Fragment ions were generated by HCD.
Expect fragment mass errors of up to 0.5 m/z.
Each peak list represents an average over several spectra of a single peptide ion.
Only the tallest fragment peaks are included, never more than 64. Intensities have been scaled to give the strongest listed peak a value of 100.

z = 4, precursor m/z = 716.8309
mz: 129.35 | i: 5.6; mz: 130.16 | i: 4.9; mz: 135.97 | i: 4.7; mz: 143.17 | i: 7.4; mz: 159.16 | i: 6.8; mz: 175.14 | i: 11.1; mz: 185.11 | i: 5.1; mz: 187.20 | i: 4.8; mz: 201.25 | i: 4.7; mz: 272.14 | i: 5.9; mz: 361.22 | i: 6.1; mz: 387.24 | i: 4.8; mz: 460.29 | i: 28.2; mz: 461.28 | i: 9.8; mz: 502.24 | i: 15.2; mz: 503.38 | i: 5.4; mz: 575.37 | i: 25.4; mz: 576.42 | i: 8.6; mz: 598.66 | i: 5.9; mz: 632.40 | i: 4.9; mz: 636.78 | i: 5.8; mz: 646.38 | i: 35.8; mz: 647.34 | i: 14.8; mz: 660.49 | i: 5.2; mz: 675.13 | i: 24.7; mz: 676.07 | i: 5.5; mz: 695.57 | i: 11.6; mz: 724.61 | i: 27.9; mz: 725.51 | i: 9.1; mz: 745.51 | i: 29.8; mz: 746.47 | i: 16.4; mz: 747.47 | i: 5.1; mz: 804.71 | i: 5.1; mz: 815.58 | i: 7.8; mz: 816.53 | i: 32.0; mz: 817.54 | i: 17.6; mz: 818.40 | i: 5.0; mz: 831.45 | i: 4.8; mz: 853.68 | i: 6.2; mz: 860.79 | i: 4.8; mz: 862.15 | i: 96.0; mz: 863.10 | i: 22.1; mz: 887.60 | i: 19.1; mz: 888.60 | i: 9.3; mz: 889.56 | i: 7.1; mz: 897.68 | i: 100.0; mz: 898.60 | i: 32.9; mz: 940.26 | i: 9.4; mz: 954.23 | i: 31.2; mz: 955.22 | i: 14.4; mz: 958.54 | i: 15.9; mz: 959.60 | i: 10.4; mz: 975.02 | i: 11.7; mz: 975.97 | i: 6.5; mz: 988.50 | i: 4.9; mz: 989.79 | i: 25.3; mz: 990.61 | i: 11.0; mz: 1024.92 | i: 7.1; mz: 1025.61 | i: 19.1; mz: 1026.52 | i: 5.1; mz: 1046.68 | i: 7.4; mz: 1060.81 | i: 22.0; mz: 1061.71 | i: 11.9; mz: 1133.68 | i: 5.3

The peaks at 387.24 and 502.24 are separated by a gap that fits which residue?
The step is 115.00; aspartate (D) has residue mass 115.03 and matches it.

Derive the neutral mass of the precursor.
Taking the proton mass 1.00728 off the m/z and then multiplying by 4 gives 2863.294 Da.

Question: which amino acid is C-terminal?
R = arginine.

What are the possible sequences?
RDDDGWFGRQDVC(+57.02)DAIAAAVADVGER [0.99]

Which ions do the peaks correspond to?
Imm-W (159.16) | y1 (175.14) | b2 (272.14) | y3 (361.22) | b3 (387.24) | y4 (460.29) | y4 isotope (461.28) | b4 (502.24) | b4 isotope (503.38) | y5 (575.37) | y5 isotope (576.42) | y6 (646.38) | y6 isotope (647.34) | b11(2+) (675.13) | b12(2+) (724.61) | y7 (745.51) | y7 isotope (746.47) | b13(2+) (804.71) | y8 (816.53) | y8 isotope (817.54) | b14(2+) (862.15) | y9 (887.60) | y9 isotope (888.60) | b15(2+) (897.68) | b16(2+) (954.23) | y10 (958.54) | y10 isotope (959.60) | b17(2+) (989.79) | y20(2+) or b19(2+) (1060.81)